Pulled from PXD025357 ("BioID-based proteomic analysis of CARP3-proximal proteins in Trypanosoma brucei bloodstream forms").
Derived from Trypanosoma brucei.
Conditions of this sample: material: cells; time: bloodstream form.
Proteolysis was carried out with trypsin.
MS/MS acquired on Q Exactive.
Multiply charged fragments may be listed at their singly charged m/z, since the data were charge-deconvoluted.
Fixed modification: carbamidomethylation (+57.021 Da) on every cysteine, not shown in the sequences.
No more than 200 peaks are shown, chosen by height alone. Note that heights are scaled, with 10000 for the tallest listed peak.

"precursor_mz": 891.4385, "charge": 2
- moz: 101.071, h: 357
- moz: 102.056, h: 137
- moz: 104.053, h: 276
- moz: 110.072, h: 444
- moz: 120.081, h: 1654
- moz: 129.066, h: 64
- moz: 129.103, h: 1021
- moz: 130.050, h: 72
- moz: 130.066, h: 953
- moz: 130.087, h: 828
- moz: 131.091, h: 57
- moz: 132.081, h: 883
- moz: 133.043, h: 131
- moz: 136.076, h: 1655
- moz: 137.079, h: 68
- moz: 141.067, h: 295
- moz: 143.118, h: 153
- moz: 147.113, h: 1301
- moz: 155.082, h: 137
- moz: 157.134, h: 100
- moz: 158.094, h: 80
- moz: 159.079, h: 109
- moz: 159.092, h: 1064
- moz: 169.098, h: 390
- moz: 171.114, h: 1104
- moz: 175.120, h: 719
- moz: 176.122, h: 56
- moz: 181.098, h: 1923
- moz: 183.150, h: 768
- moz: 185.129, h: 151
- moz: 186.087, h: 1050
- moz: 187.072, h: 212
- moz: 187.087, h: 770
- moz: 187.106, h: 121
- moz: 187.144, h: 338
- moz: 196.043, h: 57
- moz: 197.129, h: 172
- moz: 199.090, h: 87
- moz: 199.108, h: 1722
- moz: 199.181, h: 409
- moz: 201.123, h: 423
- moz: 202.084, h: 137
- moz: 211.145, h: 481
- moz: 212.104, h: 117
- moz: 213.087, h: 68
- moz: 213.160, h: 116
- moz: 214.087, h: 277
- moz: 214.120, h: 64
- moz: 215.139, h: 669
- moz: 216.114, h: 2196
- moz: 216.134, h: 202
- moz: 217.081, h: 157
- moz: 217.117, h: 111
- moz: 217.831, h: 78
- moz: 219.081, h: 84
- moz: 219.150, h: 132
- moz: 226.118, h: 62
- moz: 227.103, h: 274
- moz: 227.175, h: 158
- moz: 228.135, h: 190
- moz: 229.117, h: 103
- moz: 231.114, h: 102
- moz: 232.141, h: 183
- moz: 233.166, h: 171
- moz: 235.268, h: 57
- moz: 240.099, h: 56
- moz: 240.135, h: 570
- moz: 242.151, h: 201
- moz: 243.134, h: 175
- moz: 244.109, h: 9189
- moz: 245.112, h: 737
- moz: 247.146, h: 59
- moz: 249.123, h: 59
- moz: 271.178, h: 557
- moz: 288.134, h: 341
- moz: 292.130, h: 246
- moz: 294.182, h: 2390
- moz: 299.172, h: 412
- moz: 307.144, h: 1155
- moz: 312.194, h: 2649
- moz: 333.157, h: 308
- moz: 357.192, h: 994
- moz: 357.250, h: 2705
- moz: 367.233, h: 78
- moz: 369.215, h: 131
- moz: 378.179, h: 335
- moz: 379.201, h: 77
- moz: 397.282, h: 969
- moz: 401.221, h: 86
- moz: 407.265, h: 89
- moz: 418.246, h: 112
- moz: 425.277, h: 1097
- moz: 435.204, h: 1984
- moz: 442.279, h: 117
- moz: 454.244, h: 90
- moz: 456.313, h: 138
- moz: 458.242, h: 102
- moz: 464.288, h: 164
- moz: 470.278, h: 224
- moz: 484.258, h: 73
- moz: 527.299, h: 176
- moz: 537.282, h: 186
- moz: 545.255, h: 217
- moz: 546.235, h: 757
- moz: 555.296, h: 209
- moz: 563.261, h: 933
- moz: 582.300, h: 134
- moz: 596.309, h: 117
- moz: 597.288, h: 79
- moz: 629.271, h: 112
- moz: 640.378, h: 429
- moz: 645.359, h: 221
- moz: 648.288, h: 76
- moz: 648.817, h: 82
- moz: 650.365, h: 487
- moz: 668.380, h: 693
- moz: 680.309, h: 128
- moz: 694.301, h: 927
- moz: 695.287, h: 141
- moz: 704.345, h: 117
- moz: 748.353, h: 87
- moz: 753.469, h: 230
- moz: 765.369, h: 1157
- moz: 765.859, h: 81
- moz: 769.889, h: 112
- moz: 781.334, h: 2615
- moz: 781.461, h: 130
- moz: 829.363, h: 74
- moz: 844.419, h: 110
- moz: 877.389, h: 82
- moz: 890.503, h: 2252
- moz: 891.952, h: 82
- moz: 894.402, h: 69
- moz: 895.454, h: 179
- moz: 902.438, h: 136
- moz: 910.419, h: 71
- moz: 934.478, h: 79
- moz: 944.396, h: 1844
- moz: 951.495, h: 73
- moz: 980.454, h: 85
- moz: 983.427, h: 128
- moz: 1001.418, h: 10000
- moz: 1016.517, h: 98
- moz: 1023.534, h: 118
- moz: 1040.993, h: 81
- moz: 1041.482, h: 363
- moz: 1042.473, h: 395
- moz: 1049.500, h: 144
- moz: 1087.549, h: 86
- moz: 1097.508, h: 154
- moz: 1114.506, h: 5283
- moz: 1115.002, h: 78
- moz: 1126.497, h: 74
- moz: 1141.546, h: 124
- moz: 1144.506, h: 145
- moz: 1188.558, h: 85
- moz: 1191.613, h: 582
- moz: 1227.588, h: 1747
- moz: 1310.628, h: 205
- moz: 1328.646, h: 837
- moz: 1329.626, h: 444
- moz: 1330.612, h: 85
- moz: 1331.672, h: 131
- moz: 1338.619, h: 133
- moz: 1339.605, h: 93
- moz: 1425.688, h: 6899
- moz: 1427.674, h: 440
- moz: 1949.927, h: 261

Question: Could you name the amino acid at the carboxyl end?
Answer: That is lysine (K).

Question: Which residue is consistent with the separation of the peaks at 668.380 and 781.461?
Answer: Delta = 113.081; match: leucine or isoleucine (L/I) (residue mass 113.084).

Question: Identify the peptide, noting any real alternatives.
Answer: GWLPTLIGYSMQGACK (prob. 99%)

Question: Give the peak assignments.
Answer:
Imm-Q 101.071
Imm-M 104.053
GA internal 129.066
y1-H2O 129.103
y1-NH3 130.087
y1-NH3 M+1 131.091
Imm-C(cam) 133.043
Imm-Y 136.076
Imm-Y M+1 137.079
IG-CO internal 143.118
y1 147.113
QG-CO internal 158.094
Imm-W 159.092
IG internal 171.114
PT-H2O internal 181.098
LP-CO internal 183.150
QG internal 186.087
TL-CO internal 187.144
TL-H2O internal 197.129
PT internal 199.108
LI-CO internal 199.181
LP internal 211.145
TL internal 215.139
a2 216.114
a2 M+1 217.117
SM internal 219.081
LI internal 227.175
b2 244.109
b2 M+1 245.112
LPT-H2O internal 294.182
y2 307.144
LPT internal 312.194
b3 357.192
y3 378.179
LPTL internal 425.277
y4 435.204
b4 454.244
a5 527.299
b5-H2O 537.282
y5-NH3 546.235
b5 555.296
y5 563.261
a6 640.378
PTLIGY internal 645.359
b6-H2O 650.365
b6 668.380
y6 694.301
y13-H2O++ 704.345
a7 753.469
y14++ 769.889
y7 781.334
b7 781.461
y8 944.396
y9 1001.418
y10 1114.506
y11 1227.588
y12-H2O 1310.628
y12 1328.646
y13 1425.688

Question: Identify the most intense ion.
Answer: m/z 1001.418 is labelled y9, which refers to the last 9 residues (GYSMQGACK), charge 1+.

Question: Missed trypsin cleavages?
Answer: The peptide contains none.